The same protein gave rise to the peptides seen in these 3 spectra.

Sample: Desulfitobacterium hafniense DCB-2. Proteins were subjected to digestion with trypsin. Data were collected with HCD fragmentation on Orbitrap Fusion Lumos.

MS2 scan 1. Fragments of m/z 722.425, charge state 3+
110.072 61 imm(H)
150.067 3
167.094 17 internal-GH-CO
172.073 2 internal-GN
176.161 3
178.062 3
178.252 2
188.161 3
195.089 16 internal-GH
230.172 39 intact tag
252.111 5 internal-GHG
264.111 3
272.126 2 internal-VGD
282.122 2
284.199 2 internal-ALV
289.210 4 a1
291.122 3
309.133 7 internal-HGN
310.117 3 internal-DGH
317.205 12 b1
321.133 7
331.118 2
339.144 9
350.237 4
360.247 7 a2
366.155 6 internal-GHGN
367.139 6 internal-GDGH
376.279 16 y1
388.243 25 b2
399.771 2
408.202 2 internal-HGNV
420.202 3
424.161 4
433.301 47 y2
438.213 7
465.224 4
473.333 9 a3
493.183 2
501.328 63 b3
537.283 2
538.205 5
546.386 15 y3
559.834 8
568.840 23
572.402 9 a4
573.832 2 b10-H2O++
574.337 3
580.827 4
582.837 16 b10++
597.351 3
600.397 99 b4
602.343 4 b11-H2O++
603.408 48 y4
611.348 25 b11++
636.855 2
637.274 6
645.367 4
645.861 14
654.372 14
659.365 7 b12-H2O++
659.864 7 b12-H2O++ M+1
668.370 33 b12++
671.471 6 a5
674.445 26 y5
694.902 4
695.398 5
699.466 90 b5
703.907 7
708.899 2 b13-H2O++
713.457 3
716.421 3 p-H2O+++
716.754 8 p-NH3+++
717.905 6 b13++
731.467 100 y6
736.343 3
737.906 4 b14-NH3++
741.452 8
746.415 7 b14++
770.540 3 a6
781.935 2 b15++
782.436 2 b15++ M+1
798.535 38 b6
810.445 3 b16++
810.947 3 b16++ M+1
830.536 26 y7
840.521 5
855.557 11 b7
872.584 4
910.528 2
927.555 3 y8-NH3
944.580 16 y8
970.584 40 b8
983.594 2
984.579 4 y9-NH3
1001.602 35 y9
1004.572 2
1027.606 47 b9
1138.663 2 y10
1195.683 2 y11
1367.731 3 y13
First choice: (+229.16)-SALVVVGDGHGNVGAGLGK(+229.16), 99%

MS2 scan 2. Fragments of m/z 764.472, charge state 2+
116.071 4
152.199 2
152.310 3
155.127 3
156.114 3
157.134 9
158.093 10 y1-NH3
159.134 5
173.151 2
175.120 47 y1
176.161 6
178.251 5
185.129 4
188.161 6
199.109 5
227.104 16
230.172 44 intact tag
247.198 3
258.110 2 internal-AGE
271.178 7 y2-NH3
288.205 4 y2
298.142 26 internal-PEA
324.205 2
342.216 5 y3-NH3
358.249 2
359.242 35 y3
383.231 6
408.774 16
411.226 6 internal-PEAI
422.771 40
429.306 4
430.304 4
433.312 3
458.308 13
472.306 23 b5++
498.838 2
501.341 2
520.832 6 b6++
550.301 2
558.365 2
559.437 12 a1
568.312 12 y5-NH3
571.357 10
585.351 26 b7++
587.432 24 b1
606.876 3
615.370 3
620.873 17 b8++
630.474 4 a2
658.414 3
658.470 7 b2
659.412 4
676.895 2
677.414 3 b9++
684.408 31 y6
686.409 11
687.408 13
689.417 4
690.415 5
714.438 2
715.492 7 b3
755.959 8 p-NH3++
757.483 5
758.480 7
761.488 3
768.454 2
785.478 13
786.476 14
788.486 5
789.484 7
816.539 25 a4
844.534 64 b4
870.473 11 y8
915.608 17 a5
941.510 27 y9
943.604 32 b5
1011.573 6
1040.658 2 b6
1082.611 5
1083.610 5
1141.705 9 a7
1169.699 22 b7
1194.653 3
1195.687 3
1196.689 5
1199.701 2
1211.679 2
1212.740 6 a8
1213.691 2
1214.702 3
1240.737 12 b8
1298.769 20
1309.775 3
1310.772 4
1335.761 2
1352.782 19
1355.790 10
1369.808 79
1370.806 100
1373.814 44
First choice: (+229.16)-K(+229.16)AGEVPEAIR, 99%

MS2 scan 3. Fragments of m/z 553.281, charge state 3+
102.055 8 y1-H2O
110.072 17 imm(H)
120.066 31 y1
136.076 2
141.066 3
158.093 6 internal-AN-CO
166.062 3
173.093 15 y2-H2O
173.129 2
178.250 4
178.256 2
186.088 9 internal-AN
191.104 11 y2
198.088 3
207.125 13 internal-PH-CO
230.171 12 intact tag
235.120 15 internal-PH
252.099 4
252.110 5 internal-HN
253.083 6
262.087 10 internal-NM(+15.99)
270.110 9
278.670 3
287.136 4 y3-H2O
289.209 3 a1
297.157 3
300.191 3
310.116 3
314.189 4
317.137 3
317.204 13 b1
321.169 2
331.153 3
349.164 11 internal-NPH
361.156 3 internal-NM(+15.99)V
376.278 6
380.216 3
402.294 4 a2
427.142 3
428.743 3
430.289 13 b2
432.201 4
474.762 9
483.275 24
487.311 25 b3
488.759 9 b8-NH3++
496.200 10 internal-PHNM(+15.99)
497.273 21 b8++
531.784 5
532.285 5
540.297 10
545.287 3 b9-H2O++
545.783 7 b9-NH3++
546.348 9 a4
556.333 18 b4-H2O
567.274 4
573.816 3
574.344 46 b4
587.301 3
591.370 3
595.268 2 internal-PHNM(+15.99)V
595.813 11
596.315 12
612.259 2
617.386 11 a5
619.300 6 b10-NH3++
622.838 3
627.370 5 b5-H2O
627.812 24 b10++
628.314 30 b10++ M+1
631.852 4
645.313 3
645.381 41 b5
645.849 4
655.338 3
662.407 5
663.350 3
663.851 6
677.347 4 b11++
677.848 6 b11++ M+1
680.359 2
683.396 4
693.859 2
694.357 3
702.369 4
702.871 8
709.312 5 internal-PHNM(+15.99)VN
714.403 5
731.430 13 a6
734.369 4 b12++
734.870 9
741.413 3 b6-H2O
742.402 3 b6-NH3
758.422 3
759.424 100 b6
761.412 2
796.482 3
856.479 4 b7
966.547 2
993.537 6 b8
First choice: (+229.16)-SLGSANPHNM(+15.99)VNAT, 99%

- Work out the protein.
  Small ribosomal subunit protein uS5 (rpsE, B8G1Y3).

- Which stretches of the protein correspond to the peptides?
  SALVVVGDGHGNVGAGLGK (34-52), KAGEVPEAIR (52-61), SLGSANPHNMVNAT (127-140).

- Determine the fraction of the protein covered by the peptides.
  Coverage by residue: 42 of 166 (25%).